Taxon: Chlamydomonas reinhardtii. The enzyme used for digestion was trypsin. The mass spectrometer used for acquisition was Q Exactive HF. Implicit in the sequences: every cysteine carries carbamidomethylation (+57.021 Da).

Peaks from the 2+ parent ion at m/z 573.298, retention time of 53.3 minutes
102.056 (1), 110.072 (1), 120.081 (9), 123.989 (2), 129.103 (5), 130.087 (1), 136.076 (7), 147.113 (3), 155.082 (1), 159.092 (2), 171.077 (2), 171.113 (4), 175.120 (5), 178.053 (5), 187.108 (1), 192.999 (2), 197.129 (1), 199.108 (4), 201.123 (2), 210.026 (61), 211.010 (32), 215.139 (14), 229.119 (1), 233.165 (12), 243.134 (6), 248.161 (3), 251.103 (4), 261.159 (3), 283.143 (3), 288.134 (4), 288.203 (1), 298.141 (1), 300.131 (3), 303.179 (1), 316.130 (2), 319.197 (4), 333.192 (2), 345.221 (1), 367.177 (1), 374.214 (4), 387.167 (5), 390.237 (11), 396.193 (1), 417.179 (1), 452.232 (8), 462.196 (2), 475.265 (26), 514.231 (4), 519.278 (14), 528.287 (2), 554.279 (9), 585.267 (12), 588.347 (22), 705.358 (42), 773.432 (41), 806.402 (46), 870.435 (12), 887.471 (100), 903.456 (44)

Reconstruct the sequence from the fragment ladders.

Since the precursor at m/z 573.298 has charge 2+, its neutral mass is 1144.581 Da.

The y-ion series, read from the C-terminus, with a start of 19.018 (water plus a proton):
y1 147.113: +128.095 = K
y2 248.161: +101.048 = T
y3 319.197: +71.036 = A
y4 390.237: +71.040 = A
y5 519.278: +129.041 = E
y6 705.358: +186.080 = W
y7 806.402: +101.044 = T
y8 903.456: +97.054 = P
Last y -> MH+ (whole peptide): 242.13 = perhaps E + L/I, or K + N (order unknown)

What the steps support is <242.13>PTWEAATK; they leave the rest open.

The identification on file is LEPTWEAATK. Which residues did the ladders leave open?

LE accounts for the 242.13 gap (calc. 242.127).
Calculated mass 1144.576 Da; observed 1144.581 Da.

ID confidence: very strong
Peaks accounted for: 806.402: y7, 903.456: y8, 705.358: y6, 215.139: a2, 519.278: y5, 585.267: int PTWEA, 390.237: y4, 452.232: y8++, 243.134: b2, 387.167: int WEA, 129.103: y1-H2O, 514.231: int EPTW, 319.197: y3, 248.161: y2, 147.113: y1, 159.092: imm(W), 130.087: y1-NH3, 102.056: imm(E), 417.179: int TWE